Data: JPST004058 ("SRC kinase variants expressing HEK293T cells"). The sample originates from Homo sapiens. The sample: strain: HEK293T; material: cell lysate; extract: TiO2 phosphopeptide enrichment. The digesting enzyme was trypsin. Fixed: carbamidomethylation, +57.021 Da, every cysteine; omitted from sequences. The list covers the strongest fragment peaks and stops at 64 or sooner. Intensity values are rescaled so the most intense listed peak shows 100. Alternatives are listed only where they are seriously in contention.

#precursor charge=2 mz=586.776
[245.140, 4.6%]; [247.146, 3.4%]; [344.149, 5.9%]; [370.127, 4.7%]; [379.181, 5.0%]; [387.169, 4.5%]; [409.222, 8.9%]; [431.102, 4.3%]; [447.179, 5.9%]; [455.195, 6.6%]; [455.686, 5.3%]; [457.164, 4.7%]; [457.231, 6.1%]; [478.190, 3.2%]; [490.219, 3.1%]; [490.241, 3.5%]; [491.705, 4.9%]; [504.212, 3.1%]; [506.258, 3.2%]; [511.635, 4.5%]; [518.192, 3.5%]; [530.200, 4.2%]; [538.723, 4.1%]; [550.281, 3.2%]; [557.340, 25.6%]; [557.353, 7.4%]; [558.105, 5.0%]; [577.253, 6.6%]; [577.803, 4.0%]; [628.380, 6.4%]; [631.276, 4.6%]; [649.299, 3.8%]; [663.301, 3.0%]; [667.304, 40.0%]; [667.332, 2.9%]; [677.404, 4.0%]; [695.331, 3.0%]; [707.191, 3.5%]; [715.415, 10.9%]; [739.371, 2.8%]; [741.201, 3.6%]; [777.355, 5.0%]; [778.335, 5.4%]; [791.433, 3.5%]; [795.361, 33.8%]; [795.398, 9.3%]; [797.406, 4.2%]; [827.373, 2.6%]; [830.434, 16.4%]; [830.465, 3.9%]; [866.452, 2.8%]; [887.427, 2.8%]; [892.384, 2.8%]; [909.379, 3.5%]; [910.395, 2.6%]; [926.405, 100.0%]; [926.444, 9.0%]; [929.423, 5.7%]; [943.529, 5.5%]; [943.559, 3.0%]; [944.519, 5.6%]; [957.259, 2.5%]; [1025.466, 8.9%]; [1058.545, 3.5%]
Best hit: FVMQEEFSR
Conf.: 0.99
Competing matches: none
PTMs: none
Bond coverage: 5 of 8
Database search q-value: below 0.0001
Assigned peaks:
* 247.15 = b2
* 409.22 = y3
* 455.20 = y7-17^2
* 518.19 = int MQEE
* 649.30 = y5-18
* 667.30 = y5
* 777.36 = y6-18
* 778.34 = y6-17
* 795.36 = y6
* 909.38 = y7-17
* 926.41 = y7
* 1025.47 = y8